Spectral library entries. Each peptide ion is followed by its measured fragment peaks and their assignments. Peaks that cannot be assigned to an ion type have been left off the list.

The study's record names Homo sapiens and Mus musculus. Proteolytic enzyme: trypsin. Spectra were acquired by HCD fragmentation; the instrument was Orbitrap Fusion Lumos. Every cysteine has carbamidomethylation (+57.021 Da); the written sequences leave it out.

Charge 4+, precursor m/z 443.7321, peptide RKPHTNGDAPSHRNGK
mz=204.13 | ab=14.0 | assignment=y2
mz=260.16 | ab=92.2 | assignment=b4²⁺
mz=285.20 | ab=8.6 | assignment=b2
mz=301.68 | ab=15.4 | assignment=b5-H2O²⁺
mz=306.17 | ab=16.1 | assignment=y5²⁺
mz=310.69 | ab=23.8 | assignment=b5²⁺
mz=389.21 | ab=7.8 | assignment=y7-H2O²⁺
mz=398.21 | ab=39.8 | assignment=y7²⁺
mz=424.73 | ab=11.1 | assignment=y8-H2O²⁺
mz=433.73 | ab=57.8 | assignment=y8²⁺
mz=439.23 | ab=95.5 | assignment=p-H2O⁴⁺
mz=439.48 | ab=100.0 | assignment=p-NH3⁴⁺
mz=453.73 | ab=85.3 | assignment=b8²⁺
mz=474.28 | ab=20.1 | assignment=y4
mz=480.24 | ab=32.9 | assignment=b9-H2O²⁺
mz=489.25 | ab=78.0 | assignment=b9²⁺
mz=491.32 | ab=8.0 | assignment=a4
mz=519.32 | ab=28.9 | assignment=b4
mz=519.76 | ab=22.2 | assignment=y10²⁺
mz=542.61 | ab=24.2 | assignment=b15³⁺
mz=568.27 | ab=13.4 | assignment=y11-NH3²⁺
mz=576.78 | ab=32.4 | assignment=y11²⁺
mz=594.31 | ab=8.8 | assignment=y5-NH3
mz=611.34 | ab=30.1 | assignment=y5
mz=618.79 | ab=9.6 | assignment=y12-NH3²⁺
mz=627.30 | ab=29.4 | assignment=y12²⁺
mz=680.36 | ab=8.5 | assignment=y6-H2O
mz=681.35 | ab=8.1 | assignment=y6-NH3
mz=698.37 | ab=35.1 | assignment=y6
mz=795.42 | ab=29.9 | assignment=y7
Assignment confidence: 99%

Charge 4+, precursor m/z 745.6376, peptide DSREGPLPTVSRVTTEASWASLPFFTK
mz=159.09 | ab=69.1 | assignment=Imm-W
mz=245.13 | ab=4.9 | assignment=int PF
mz=246.12 | ab=4.2 | assignment=int SW-CO
mz=248.16 | ab=5.8 | assignment=y2
mz=274.12 | ab=4.7 | assignment=int SW
mz=320.18 | ab=4.9 | assignment=y5²⁺
mz=392.20 | ab=5.1 | assignment=int PFF
mz=395.23 | ab=8.3 | assignment=y3
mz=540.28 | ab=3.4 | assignment=y9-NH3²⁺
mz=621.34 | ab=3.1 | assignment=y5-H2O
mz=639.35 | ab=76.2 | assignment=y5
mz=697.87 | ab=3.3 | assignment=b13²⁺
mz=741.38 | ab=9.2 | assignment=p-NH3⁴⁺
mz=748.40 | ab=5.0 | assignment=b14²⁺
mz=752.43 | ab=13.6 | assignment=y6
mz=755.37 | ab=15.3 | assignment=b7
mz=798.92 | ab=4.2 | assignment=b15²⁺
mz=839.47 | ab=64.6 | assignment=y7
mz=863.44 | ab=32.2 | assignment=b16²⁺
mz=892.49 | ab=5.3 | assignment=y8-H2O
mz=898.96 | ab=45.3 | assignment=b17²⁺
mz=910.50 | ab=51.4 | assignment=y8
mz=933.47 | ab=57.8 | assignment=b18-H2O²⁺
mz=942.48 | ab=100.0 | assignment=b18²⁺
mz=1035.52 | ab=16.7 | assignment=b19²⁺
mz=1064.56 | ab=4.1 | assignment=y19²⁺
mz=1071.03 | ab=4.5 | assignment=b20²⁺
mz=1096.58 | ab=7.7 | assignment=y9
mz=1105.55 | ab=19.7 | assignment=b21-H2O²⁺
mz=1114.55 | ab=9.2 | assignment=b21²⁺
mz=1183.61 | ab=3.9 | assignment=y10
Assignment confidence: 99%

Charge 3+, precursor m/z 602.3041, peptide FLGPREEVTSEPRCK
mz=147.11 | ab=8.4 | assignment=y1
mz=233.16 | ab=45.4 | assignment=a2
mz=261.16 | ab=9.4 | assignment=b2
mz=280.65 | ab=14.6 | assignment=y4²⁺
mz=336.17 | ab=3.1 | assignment=y5-H2O²⁺
mz=388.69 | ab=5.6 | assignment=y6²⁺
mz=415.21 | ab=3.8 | assignment=b7²⁺
mz=439.21 | ab=11.3 | assignment=y7²⁺
mz=506.27 | ab=3.2 | assignment=b9-H2O²⁺
mz=553.28 | ab=3.3 | assignment=y14³⁺
mz=560.30 | ab=44.8 | assignment=y4
mz=596.30 | ab=7.4 | assignment=p-H2O³⁺
mz=623.31 | ab=5.1 | assignment=b11²⁺
mz=689.34 | ab=8.8 | assignment=y5
mz=744.37 | ab=5.9 | assignment=y12²⁺
mz=763.87 | ab=7.5 | assignment=y13-H2O²⁺
mz=772.88 | ab=100.0 | assignment=y13²⁺
mz=776.37 | ab=29.4 | assignment=y6
mz=829.42 | ab=44.8 | assignment=b7
mz=877.42 | ab=22.2 | assignment=y7
mz=900.49 | ab=3.1 | assignment=a8
mz=928.49 | ab=19.7 | assignment=b8
mz=1029.53 | ab=5.4 | assignment=b9
mz=1098.55 | ab=4.2 | assignment=b10-H2O
mz=1116.56 | ab=3.1 | assignment=b10
mz=1245.61 | ab=6.6 | assignment=b11
Assignment confidence: 99%

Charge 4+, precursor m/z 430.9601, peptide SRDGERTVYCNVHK
mz=147.11 | ab=11.3 | assignment=y1
mz=227.11 | ab=4.7 | assignment=b2-NH3
mz=237.13 | ab=12.7 | assignment=int VH
mz=244.14 | ab=3.3 | assignment=b2
mz=266.16 | ab=17.2 | assignment=y2-H2O
mz=284.17 | ab=28.9 | assignment=y2
mz=351.17 | ab=11.8 | assignment=b6²⁺
mz=359.17 | ab=8.1 | assignment=b3
mz=383.24 | ab=15.0 | assignment=y3
mz=392.69 | ab=4.9 | assignment=b7-H2O²⁺
mz=401.69 | ab=44.1 | assignment=b7²⁺
mz=410.69 | ab=3.4 | assignment=y6²⁺
mz=426.70 | ab=5.0 | assignment=p-NH3⁴⁺
mz=426.95 | ab=5.3 | assignment=p-NH3⁴⁺ iso1
mz=442.22 | ab=6.4 | assignment=b8-H2O²⁺
mz=451.23 | ab=100.0 | assignment=b8²⁺
mz=480.26 | ab=17.7 | assignment=y4-NH3
mz=497.28 | ab=20.2 | assignment=y4
mz=532.76 | ab=74.6 | assignment=b9²⁺
mz=545.23 | ab=4.8 | assignment=b5
mz=612.77 | ab=13.3 | assignment=b10²⁺
mz=640.29 | ab=17.3 | assignment=y5-NH3
mz=657.31 | ab=18.1 | assignment=y5
mz=669.80 | ab=30.6 | assignment=b11²⁺
mz=719.33 | ab=4.3 | assignment=b12²⁺
mz=719.83 | ab=6.4 | assignment=b12²⁺ iso1
mz=785.35 | ab=3.2 | assignment=b7-NH3
mz=820.38 | ab=4.3 | assignment=y6
mz=884.42 | ab=4.4 | assignment=b8-NH3
Assignment confidence: 99%

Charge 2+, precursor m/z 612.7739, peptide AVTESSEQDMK
mz=143.12 | ab=56.6 | assignment=a2
mz=147.11 | ab=2.7 | assignment=y1
mz=171.11 | ab=27.0 | assignment=b2
mz=173.13 | ab=1.9 | assignment=int VT-CO
mz=201.12 | ab=1.9 | assignment=int VT
mz=203.10 | ab=17.9 | assignment=int TE-CO
mz=213.09 | ab=2.8 | assignment=int TE-H2O
mz=231.10 | ab=21.1 | assignment=int TE
mz=254.15 | ab=4.5 | assignment=b3-H2O
mz=272.16 | ab=10.5 | assignment=b3
mz=278.15 | ab=10.3 | assignment=y2
mz=318.13 | ab=3.8 | assignment=int TES
mz=373.21 | ab=1.6 | assignment=a4
mz=383.19 | ab=5.0 | assignment=b4-H2O
mz=393.18 | ab=6.0 | assignment=y3
mz=401.20 | ab=1.7 | assignment=b4
mz=470.22 | ab=1.9 | assignment=b5-H2O
mz=504.21 | ab=2.7 | assignment=y4-NH3
mz=518.72 | ab=8.2 | assignment=y9-H2O²⁺
mz=521.24 | ab=6.2 | assignment=y4
mz=527.72 | ab=5.7 | assignment=y9²⁺
mz=568.24 | ab=1.4 | assignment=y10-H2O²⁺
mz=603.77 | ab=7.5 | assignment=p-H2O²⁺
mz=650.28 | ab=8.4 | assignment=y5
mz=686.30 | ab=1.6 | assignment=b7-H2O
mz=719.30 | ab=1.4 | assignment=y6-H2O
mz=737.31 | ab=21.3 | assignment=y6
mz=806.33 | ab=3.3 | assignment=y7-H2O
mz=824.34 | ab=77.4 | assignment=y7
mz=935.37 | ab=7.3 | assignment=y8-H2O
mz=953.39 | ab=29.7 | assignment=y8
mz=1036.42 | ab=6.4 | assignment=y9-H2O
mz=1037.41 | ab=2.3 | assignment=y9-NH3
mz=1054.43 | ab=100.0 | assignment=y9
Assignment confidence: 99%